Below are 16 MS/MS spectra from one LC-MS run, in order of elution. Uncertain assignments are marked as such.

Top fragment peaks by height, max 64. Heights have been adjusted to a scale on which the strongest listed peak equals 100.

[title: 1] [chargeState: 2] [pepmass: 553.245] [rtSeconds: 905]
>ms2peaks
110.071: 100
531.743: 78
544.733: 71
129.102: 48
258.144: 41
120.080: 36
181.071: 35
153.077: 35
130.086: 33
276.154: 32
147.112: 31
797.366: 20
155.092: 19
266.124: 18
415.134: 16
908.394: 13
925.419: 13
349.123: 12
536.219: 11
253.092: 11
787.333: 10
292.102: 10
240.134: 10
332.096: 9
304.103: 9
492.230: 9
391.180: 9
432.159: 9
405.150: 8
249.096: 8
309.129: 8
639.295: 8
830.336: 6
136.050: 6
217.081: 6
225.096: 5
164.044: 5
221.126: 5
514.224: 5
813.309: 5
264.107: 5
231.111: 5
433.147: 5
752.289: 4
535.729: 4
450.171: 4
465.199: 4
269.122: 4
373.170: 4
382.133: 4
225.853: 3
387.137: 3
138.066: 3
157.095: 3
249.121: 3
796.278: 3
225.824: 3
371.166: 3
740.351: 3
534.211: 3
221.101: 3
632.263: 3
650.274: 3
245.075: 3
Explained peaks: 147.112: y1; 276.154: y2; 391.180: y3; 492.230: y4; 639.295: y5; 740.351: y6; 797.366: y7; 925.419: y8; 181.071: b1; 309.129: b2; 830.336: b7; 129.102: y1-H2O; 130.086: y1-NH3; 258.144: y2-H2O; 373.170: y3-H2O; 908.394: y8-NH3; 292.102: b2-NH3; 349.123: b3-NH3; 450.171: b4-NH3; 225.096: b4-H2O++; 813.309: b7-NH3; 153.077: a1; 544.733: prec-NH3++; 217.081: int. TD; 221.126: int. TF-CO; 231.111: int. TF-H2O; 245.075: int. DE; 249.121: int. TF; 465.199: int. TFTD; 110.071: H immonium; 120.080: F immonium
Proposed sequence: (carb)-HQGTFTDEK
Certainty: highly likely
Mods: carbamylation on the N-terminus
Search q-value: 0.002
Source protein: SWI/SNF complex subunit SMARCC1 (SMARCC1, Q92922)

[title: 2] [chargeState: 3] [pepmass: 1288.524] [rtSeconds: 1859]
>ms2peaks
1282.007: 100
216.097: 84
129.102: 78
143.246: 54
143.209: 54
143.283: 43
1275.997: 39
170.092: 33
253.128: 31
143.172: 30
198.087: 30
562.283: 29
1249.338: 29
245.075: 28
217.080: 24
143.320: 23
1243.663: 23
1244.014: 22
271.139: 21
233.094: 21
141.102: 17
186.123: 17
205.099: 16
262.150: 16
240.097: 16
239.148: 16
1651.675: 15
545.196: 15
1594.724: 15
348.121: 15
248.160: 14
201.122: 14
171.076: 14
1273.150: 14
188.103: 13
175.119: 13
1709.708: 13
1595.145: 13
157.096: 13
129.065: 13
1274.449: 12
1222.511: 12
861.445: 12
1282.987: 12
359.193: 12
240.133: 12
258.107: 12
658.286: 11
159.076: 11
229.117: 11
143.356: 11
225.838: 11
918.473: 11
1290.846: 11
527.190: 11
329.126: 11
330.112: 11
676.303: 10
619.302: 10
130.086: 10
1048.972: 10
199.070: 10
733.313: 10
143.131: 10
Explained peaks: none
Proposed sequence: unidentified

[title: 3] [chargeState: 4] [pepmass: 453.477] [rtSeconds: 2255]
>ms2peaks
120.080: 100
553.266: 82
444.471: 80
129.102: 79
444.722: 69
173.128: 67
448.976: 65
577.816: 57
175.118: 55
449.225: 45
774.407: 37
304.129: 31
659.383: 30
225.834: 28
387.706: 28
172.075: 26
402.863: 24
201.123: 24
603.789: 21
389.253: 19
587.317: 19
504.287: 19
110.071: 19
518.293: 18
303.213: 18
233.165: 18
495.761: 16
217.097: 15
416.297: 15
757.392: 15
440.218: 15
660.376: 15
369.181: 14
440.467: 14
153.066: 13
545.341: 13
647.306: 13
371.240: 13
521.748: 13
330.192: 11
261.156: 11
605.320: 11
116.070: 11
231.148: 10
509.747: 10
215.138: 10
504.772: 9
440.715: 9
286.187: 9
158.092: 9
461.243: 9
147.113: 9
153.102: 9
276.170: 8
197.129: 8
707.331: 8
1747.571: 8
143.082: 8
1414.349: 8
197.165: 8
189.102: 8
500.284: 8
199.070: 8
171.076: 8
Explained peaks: 175.118: y1; 303.213: y2; 416.297: y3; 545.341: y4; 659.383: y5; 330.192: y5++; 553.266: y9++; 369.181: y9+++; 603.789: y10++; 402.863: y10+++; 647.306: y11++; 276.170: b2; 389.253: b3; 518.293: b4; 158.092: y1-NH3; 286.187: y2-NH3; 371.240: b3-H2O; 500.284: b4-H2O; 587.317: b5-H2O; 448.976: prec-H2O++++; 449.225: prec-NH3++++; 120.080: F immonium
Proposed sequence: KFLESTDSFN(-nh3)NELKR
Certainty: more likely than not

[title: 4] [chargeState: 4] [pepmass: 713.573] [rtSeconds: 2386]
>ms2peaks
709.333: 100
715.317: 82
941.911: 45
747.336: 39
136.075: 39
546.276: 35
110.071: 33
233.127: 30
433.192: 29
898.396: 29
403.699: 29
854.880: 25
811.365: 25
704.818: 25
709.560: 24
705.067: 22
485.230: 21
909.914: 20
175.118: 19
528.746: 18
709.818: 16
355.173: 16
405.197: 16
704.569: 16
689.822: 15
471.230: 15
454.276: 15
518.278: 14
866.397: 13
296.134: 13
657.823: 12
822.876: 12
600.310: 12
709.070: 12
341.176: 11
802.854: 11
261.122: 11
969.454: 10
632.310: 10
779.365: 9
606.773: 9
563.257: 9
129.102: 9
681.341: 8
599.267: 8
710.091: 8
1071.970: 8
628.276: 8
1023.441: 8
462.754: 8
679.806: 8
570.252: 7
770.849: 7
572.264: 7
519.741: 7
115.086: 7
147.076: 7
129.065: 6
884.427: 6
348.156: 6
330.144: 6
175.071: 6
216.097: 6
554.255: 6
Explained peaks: 175.118: y1; 518.278: y4; 632.310: y9++; 689.822: y10++; 747.336: y11++; 811.365: y12++; 854.880: y13++; 570.252: y13+++; 898.396: y14++; 599.267: y14+++; 941.911: y15++; 628.276: y15+++; 1023.441: y16++; 1071.970: y17++; 296.134: b3; 433.192: b4; 546.276: b5; 709.333: b6; 355.173: b6++; 403.699: b7++; 969.454: b8; 485.230: b8++; 528.746: b9++; 572.264: b10++; 679.806: b12++; 454.276: y4-CH4SO; 600.310: y9-CH4SO++; 657.823: y10-CH4SO++; 779.365: y12-CH4SO++; 802.854: y12-NH3++; 822.876: y13-CH4SO++; 866.397: y14-CH4SO++; 909.914: y15-CH4SO++; 519.741: b9-H2O++; 563.257: b10-H2O++; 606.773: b11-H2O++; 405.197: a4; 681.341: a6; 709.070: prec-H2O++++; 147.076: int. SS-CO; 175.071: int. SS; 216.097: int. SQ; 233.127: int. YP-CO; 261.122: int. YP; 330.144: int. PYS-H2O; 348.156: int. PYS; 110.071: H immonium; 136.075: Y immonium
Proposed sequence: ASHHIYPYSSSQDDEEW(diox)LRPVM(ox)R
Certainty: more likely than not

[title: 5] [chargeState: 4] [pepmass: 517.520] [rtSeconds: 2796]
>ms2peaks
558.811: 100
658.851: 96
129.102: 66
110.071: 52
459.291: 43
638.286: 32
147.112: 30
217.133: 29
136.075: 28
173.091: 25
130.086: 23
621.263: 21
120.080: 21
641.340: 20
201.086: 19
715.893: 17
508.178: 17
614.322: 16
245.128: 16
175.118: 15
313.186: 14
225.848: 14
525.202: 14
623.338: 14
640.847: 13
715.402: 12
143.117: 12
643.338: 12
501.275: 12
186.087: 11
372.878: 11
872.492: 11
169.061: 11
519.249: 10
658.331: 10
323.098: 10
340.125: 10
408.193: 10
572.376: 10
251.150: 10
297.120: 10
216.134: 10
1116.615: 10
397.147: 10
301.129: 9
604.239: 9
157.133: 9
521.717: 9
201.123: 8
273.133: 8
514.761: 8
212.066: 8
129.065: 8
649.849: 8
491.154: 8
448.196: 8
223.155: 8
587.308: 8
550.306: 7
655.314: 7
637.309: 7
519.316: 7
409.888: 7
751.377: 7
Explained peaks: 147.112: y1; 459.291: y4; 572.376: y5; 872.492: y7; 1116.615: y9; 558.811: y9++; 372.878: y9+++; 623.338: y10++; 658.851: y11++; 715.402: y12++; 212.066: b2; 340.125: b3; 397.147: b4; 525.202: b5; 638.286: b6; 751.377: b7; 129.102: y1-H2O; 130.086: y1-NH3; 501.275: y8-H2O++; 550.306: y9-NH3++; 614.322: y10-H2O++; 649.849: y11-H2O++; 323.098: b3-NH3; 508.178: b5-NH3; 621.263: b6-NH3; 173.091: int. AE-CO; 186.087: int. QG; 201.086: int. AE; 216.134: int. SK; 217.133: int. PF-CO; 223.155: int. HL-CO; 245.128: int. PF; 251.150: int. HL; 273.133: int. YH-CO; 301.129: int. YH; 313.186: int. PSK; 408.193: int. PFY; 448.196: int. FYH; 658.331: int. PFYHL; 110.071: H immonium; 120.080: F immonium; 136.075: Y immonium
Proposed sequence: N(-nh3)NQGQLIAEPFYHLPSKK
Certainty: less likely
Lower-ranked matches: NN(-nh3)QGQLIAEPFYHLPSKK [less likely]; NNQ(-nh3)GQLIAEPFYHLPSKK [less likely]

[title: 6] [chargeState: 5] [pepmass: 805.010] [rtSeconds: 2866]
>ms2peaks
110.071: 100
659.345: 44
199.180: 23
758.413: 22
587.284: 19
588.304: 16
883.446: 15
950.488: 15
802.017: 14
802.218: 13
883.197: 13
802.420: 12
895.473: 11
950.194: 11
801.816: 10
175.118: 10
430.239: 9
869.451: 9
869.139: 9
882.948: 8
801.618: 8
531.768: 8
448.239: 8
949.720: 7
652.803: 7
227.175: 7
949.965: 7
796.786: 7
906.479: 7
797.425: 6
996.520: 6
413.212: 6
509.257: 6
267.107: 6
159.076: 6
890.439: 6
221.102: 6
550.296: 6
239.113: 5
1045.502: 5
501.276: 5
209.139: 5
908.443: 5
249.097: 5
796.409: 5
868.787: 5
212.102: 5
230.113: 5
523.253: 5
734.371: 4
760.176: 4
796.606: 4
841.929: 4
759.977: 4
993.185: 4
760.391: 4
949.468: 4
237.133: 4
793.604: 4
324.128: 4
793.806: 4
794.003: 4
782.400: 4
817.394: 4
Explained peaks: 175.118: y1; 430.239: y4; 501.276: y5; 588.304: y6; 659.345: y7; 758.413: y8; 895.473: y9; 448.239: y9++; 996.520: y10; 868.787: y24+++; 906.479: y25+++; 227.175: b2; 550.296: b4; 908.443: b8; 1045.502: b9; 523.253: b9++; 587.284: b10++; 652.803: b11++; 413.212: y4-NH3; 782.400: y15-NH3++; 890.439: b8-H2O; 199.180: a2; 159.076: int. AS; 209.139: int. HV-CO; 212.102: int. QT-H2O; 221.102: int. TH-H2O; 230.113: int. QT; 237.133: int. HV; 239.113: int. TH; 324.128: int. EH(cam); 110.071: H immonium
Proposed sequence: LIEH(cam)PSSSHQMLSEIRPQAIEQVQTQTHVASAPASR
Certainty: less likely
Lower-ranked matches: (cam)-LIEHPSSSHQMLSEIRPQAIEQVQTQTHVASAPASR [less likely]; LIE(cam)HPSSSHQMLSEIRPQAIEQVQTQTHVASAPASR [less likely]

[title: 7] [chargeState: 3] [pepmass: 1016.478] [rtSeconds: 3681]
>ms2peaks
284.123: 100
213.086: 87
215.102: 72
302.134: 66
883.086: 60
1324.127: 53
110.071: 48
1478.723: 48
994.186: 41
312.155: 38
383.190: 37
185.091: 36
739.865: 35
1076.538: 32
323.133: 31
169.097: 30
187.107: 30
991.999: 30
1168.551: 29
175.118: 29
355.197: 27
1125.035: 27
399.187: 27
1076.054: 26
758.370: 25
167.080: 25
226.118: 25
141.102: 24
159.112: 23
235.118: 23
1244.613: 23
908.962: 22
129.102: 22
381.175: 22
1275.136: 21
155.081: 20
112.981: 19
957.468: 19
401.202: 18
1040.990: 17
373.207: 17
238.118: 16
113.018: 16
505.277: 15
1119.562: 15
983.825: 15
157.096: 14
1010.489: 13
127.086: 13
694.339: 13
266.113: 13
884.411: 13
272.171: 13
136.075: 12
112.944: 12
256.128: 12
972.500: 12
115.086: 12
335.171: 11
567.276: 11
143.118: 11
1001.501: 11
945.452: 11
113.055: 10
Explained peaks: 175.118: y1; 758.370: y6; 972.500: y8; 1244.613: y11; 1478.723: y13; 739.865: y13++; 908.962: y17++; 1040.990: y19++; 1125.035: y21++; 1168.551: y22++; 1324.127: y25++; 215.102: b2; 302.134: b3; 401.202: b4; 991.999: y19-H3PO4++; 1076.054: y21-H3PO4++; 1119.562: y22-H3PO4++; 1275.136: y25-H3PO4++; 284.123: b3-H2O; 383.190: b4-H2O; 694.339: b7-H2O; 187.107: a2; 373.207: a4; 983.825: prec-H3PO4+++; 1010.489: prec-H2O+++; 141.102: int. PA-CO; 157.096: int. SP-CO; 167.080: int. SP-H2O; 169.097: int. PA; 185.091: int. SP; 213.086: int. PD; 226.118: int. PAG; 235.118: int. PH; 238.118: int. SPA-H2O; 256.128: int. SPA; 312.155: int. VPD; 355.197: int. VSPA; 399.187: int. DSVP; 567.276: int. PDVSPA; 110.071: H immonium
Proposed sequence: VDSVPDVSPAPS(ph)PAGIPHGSQTIGNHFQR
Certainty: highly likely
Mods: phosphorylation on S12
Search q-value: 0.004
Source protein: AT-rich interactive domain-containing protein 2 (ARID2, Q68CP9)

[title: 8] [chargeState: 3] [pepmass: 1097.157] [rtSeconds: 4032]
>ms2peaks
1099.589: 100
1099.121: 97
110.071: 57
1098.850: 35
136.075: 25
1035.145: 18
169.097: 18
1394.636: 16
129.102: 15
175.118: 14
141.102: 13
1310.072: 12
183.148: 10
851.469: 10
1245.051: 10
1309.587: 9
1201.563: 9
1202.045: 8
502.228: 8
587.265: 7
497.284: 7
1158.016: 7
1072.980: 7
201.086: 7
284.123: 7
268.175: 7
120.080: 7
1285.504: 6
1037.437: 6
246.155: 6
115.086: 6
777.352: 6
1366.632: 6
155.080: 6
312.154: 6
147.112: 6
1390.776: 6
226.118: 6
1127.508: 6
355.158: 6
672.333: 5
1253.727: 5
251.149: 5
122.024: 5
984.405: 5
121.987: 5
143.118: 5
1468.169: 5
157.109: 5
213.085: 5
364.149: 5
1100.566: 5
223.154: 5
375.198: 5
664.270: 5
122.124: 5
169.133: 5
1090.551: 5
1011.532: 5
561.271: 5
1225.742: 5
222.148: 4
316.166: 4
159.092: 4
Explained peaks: none
Proposed sequence: no peptide assigned

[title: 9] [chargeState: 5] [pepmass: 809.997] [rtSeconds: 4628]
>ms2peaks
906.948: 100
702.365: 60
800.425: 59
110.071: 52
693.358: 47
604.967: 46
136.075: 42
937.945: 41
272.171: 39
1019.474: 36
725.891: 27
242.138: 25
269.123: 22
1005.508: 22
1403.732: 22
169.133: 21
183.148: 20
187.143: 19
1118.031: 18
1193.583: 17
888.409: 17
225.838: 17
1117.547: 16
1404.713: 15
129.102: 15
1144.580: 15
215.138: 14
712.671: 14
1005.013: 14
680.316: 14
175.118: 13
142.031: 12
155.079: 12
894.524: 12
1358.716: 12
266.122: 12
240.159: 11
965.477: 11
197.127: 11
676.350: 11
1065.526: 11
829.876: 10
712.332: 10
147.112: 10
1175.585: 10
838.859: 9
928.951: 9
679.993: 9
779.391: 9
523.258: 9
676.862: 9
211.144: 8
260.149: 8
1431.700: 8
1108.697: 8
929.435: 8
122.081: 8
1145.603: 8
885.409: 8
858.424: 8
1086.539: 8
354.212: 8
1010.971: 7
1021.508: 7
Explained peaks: 147.112: y1; 1431.700: y11; 858.424: y14++; 906.948: y15++; 604.967: y15+++; 1005.013: y17++; 1086.539: y18++; 965.477: y25+++; 888.409: b16++; 937.945: b17++; 1019.474: b18++; 679.993: b18+++; 1117.547: b20++; 129.102: y1-H2O; 829.876: b15-H2O++; 928.951: b17-H2O++; 929.435: b17-NH3++; 1010.971: b18-NH3++; 269.123: int. PGN; 110.071: H immonium; 136.075: Y immonium; 1005.508: y17++ M+1
Proposed sequence: RHQGTVTEDKN(deam)NASHVVYPVPGNLEEEEWVRPVMK
Certainty: less likely
Lower-ranked matches: RHQGTVTEDKNN(deam)ASHVVYPVPGNLEEEEWVRPVMK [less likely]

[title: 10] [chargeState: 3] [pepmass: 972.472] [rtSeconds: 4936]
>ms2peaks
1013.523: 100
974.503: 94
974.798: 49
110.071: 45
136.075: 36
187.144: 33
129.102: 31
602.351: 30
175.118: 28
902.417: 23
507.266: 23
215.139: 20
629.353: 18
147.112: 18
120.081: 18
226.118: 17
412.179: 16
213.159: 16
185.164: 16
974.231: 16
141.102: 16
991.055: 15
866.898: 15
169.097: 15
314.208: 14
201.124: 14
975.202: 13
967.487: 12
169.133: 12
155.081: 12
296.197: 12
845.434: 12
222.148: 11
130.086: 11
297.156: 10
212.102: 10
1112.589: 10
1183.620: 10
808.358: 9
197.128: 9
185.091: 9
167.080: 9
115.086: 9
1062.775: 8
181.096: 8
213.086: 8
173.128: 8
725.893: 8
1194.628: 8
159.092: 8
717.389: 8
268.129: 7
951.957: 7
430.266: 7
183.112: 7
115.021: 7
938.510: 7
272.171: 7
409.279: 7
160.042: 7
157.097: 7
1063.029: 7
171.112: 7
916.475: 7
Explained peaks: 147.112: y1; 602.351: y6; 845.434: y9; 916.475: y10; 1013.523: y11; 507.266: y11++; 1112.589: y12; 1183.620: y13; 213.159: b2; 314.208: b3; 629.353: b6; 129.102: y1-H2O; 130.086: y1-NH3; 201.124: y2-NH3; 296.197: b3-H2O; 409.279: b4-H2O; 185.164: a2; 226.118: int. PAG; 297.156: int. PAGA; 412.179: int. PAGAD
Proposed sequence: IVTISDPNN(deam)AGC(cam)SATMVAVPAGADPSTVAK
Certainty: about even
Lower-ranked matches: IVTISDPN(deam)NAGC(cam)SATMVAVPAGADPSTVAK [about even]
Source protein: AT-rich interactive domain-containing protein 2 (ARID2, Q68CP9)

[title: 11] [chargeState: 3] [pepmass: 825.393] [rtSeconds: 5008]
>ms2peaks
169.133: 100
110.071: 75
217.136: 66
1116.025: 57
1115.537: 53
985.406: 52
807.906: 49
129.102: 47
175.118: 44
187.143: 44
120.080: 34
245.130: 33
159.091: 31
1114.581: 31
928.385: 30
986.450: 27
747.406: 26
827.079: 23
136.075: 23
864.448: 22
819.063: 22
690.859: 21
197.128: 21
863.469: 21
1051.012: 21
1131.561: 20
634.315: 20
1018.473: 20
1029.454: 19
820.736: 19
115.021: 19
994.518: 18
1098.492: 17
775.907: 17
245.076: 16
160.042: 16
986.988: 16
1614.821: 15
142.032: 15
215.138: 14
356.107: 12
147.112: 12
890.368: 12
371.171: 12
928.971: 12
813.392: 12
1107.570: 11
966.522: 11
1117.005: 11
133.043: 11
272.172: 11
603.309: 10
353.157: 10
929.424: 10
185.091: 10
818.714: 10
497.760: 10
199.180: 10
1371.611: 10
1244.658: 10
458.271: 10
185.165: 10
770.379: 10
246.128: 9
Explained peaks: 175.118: y1; 603.309: y5; 890.368: y7; 1018.473: y8; 1131.561: y9; 1244.658: y10; 1614.821: y13; 807.906: y13++; 864.448: y14++; 928.971: y15++; 1051.012: y17++; 1115.537: y18++; 245.130: b2; 217.136: a2; 353.157: int. PSW-H2O; 371.171: int. PSW; 159.091: W immonium
Proposed sequence: LMEEDELPSWIIKDD(cam)AEVER
Certainty: less likely
Lower-ranked matches: LMEEDELPSWIIKD(cam)DAEVER [less likely]; LMEEDELPSWIIK(cam)DDAEVER [less likely]

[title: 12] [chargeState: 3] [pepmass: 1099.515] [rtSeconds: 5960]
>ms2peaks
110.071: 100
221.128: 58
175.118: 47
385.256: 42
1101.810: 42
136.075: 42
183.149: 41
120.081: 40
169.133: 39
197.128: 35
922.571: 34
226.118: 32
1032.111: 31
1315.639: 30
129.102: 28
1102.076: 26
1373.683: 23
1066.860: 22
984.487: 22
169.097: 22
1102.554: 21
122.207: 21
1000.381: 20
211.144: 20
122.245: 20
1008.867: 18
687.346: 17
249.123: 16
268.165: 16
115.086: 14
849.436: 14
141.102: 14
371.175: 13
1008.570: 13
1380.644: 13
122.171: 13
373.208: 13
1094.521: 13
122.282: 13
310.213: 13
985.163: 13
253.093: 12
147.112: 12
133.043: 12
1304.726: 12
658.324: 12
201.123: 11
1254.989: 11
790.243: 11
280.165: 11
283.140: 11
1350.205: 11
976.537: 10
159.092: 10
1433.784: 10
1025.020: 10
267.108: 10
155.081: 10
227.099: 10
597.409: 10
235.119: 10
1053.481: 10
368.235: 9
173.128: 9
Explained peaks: 175.118: y1; 385.256: y3; 597.409: y5; 922.571: y8; 249.123: b2; 1304.726: y12-H3PO4; 1433.784: y13-H3PO4; 1102.076: y20-H3PO4++; 221.128: a2; 1066.860: prec-H3PO4+++; 268.165: int. PAV; 310.213: int. LVP; 371.175: int. PLC(cam); 110.071: H immonium; 120.081: F immonium; 133.043: C(cam) immonium
Proposed sequence: TFPLC(cam)FDDHDPAVIHENAS(ph)QPEVLVPIR
Certainty: highly likely
Mods: carbamidomethylation on C5 and phosphorylation on S19
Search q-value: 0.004
Source protein: SWI/SNF-related matrix-associated actin-dependent regulator of chromatin subfamily B member 1 (SMARCB1, Q12824)

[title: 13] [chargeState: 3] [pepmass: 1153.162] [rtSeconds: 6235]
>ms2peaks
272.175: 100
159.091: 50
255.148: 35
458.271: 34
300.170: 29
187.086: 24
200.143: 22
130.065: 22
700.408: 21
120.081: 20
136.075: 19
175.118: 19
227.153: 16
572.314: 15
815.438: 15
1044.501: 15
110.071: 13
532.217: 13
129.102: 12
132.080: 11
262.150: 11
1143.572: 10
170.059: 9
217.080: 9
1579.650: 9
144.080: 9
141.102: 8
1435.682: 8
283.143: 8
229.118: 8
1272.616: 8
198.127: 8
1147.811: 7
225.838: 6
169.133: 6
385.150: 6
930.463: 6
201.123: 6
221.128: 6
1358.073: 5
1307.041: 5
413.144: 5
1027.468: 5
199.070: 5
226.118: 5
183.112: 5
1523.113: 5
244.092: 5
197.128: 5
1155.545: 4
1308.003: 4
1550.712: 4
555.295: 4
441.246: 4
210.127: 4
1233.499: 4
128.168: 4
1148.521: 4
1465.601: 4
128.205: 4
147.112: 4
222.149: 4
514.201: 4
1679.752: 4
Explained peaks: 175.118: y1; 262.150: y2; 458.271: y4; 572.314: y5; 700.408: y6; 815.438: y7; 930.463: y8; 1044.501: y9; 1143.572: y10; 1272.616: y11; 1435.682: y12; 1550.712: y13; 1679.752: y14; 1233.499: y20++; 1307.041: y21++; 1465.601: y24++; 1523.113: y25++; 1579.650: y26++; 300.170: b2; 441.246: y4-NH3; 221.128: y4-NH3++; 1027.468: y9-NH3; 272.175: a2; 169.133: int. PV-CO; 197.128: int. PV; 199.070: int. DT-H2O; 201.123: int. LD-CO; 217.080: int. DT; 229.118: int. LD; 244.092: int. NE; 413.144: int. N(-nh3)EW; 120.081: F immonium; 136.075: Y immonium; 159.091: W immonium
Proposed sequence: WILDTDTFN(-nh3)EWMNEEDYEVNDDKNPVSR
Certainty: less likely
Lower-ranked matches: WILDTDTFNEWMN(-nh3)EEDYEVNDDKNPVSR [less likely]

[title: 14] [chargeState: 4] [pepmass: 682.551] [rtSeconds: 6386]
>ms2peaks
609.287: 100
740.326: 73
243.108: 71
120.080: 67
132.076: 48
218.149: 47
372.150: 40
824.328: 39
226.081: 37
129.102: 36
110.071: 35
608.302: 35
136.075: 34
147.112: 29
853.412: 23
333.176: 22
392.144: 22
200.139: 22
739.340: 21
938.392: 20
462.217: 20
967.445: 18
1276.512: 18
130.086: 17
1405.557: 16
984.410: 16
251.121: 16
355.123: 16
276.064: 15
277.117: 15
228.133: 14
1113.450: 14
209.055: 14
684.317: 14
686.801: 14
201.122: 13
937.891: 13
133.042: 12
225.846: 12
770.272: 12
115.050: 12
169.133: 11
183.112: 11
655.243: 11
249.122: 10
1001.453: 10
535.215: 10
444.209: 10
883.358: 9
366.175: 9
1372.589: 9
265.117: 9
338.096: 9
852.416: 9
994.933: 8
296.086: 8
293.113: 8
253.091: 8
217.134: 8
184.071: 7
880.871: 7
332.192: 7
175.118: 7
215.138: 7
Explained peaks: 147.112: y1; 218.149: y2; 333.176: y3; 462.217: y4; 609.287: y5; 740.326: y6; 853.412: y7; 967.445: y8; 243.108: b2; 372.150: b3; 535.215: b4; 1372.589: b11; 686.801: b11++; 824.328: b13++; 880.871: b14++; 937.891: b15++; 129.102: y1-H2O; 130.086: y1-NH3; 200.139: y2-H2O; 201.122: y2-NH3; 444.209: y4-H2O; 226.081: b2-NH3; 355.123: b3-NH3; 1113.450: b9-NH3; 215.138: int. TL; 228.133: int. LN; 249.122: int. FE-CO; 253.091: int. DH; 265.117: int. EY-CO; 276.064: int. C(cam)D; 277.117: int. FE; 293.113: int. EY; 366.175: int. LDH; 392.144: int. FEN(deam); 110.071: H immonium; 120.080: F immonium; 133.042: C(cam) immonium; 136.075: Y immonium; 938.392: b15++ M+1
Proposed sequence: NQEYETLDHLEC(cam)DLNLMFEN(deam)AK
Certainty: almost certain
Mods: carbamidomethylation on C12 and deamidation on N20
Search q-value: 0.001
Source protein: Protein polybromo-1 (PBRM1, Q86U86)

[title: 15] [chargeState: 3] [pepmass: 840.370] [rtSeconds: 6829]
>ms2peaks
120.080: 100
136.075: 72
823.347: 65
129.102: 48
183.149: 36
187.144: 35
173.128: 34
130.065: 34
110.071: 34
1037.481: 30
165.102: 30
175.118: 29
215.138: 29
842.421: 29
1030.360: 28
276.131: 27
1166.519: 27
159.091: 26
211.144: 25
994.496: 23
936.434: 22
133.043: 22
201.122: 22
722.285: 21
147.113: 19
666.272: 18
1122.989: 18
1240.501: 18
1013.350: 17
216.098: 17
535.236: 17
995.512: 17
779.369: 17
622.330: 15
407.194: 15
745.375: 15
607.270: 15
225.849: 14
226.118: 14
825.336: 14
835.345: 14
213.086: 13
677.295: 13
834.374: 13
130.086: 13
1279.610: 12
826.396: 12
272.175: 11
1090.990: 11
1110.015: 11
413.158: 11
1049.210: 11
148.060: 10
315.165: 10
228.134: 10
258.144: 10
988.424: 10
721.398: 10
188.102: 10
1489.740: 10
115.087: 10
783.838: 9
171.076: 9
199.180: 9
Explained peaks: 147.113: y1; 407.194: y3; 607.270: y5; 823.347: y7; 936.434: y8; 1037.481: y9; 1166.519: y10; 1279.610: y11; 1489.740: y13; 745.375: y13++; 216.098: b2; 1030.360: b9; 1240.501: b11; 129.102: y1-H2O; 130.086: y1-NH3; 258.144: y2-H2O; 1013.350: b9-NH3; 188.102: a2; 834.374: prec-H2O+++; 133.043: C(cam) immonium; 159.091: W immonium
Proposed sequence: NTGD(-h2o)ADQWC(cam)PLLETLTDAEMEK
Certainty: less likely
Lower-ranked matches: NTGDAD(-h2o)QWC(cam)PLLETLTDAEMEK [less likely]

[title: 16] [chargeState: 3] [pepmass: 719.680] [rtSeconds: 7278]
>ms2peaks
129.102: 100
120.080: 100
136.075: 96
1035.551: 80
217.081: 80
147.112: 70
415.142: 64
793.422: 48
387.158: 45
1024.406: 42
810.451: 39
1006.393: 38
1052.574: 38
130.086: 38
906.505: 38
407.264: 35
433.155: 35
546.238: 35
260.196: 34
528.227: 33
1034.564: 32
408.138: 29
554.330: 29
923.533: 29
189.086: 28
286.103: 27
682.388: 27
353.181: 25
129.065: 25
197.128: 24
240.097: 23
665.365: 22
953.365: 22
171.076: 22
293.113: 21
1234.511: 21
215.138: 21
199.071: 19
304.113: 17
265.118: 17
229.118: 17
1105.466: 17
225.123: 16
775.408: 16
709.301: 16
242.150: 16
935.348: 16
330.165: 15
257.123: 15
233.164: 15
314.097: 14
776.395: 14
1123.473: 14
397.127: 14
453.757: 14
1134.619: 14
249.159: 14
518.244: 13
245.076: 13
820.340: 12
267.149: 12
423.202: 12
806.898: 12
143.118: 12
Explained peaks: 147.112: y1; 260.196: y2; 407.264: y3; 554.330: y4; 682.388: y5; 810.451: y6; 923.533: y7; 1052.574: y8; 217.081: b2; 304.113: b3; 433.155: b4; 546.238: b5; 709.301: b6; 1006.393: b9; 1105.466: b10; 1234.511: b11; 129.102: y1-H2O; 130.086: y1-NH3; 665.365: y5-NH3; 793.422: y6-NH3; 906.505: y7-NH3; 453.757: y7-NH3++; 1034.564: y8-H2O; 1035.551: y8-NH3; 1134.619: y9-NH3; 199.071: b2-H2O; 286.103: b3-H2O; 415.142: b4-H2O; 528.227: b5-H2O; 820.340: b7-H2O; 189.086: a2; 518.244: a5; 229.118: int. VE; 242.150: int. LQ; 257.123: int. QQ; 265.118: int. YE-CO; 293.113: int. YE; 330.165: int. SEI; 423.202: int. QFF; 120.080: F immonium; 136.075: Y immonium
Proposed sequence: TDSEIYED(-h2o)AVELQQFFIK
Certainty: about even
Lower-ranked matches: TDSEIYE(-h2o)DAVELQQFFIK [less likely]; TDSEIYEDAVE(-h2o)LQQFFIK [less likely]

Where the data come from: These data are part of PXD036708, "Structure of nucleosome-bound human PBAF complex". Species: Homo sapiens. The proteins had been digested by trypsin. Instrument = Q Exactive; fragmentation = HCD.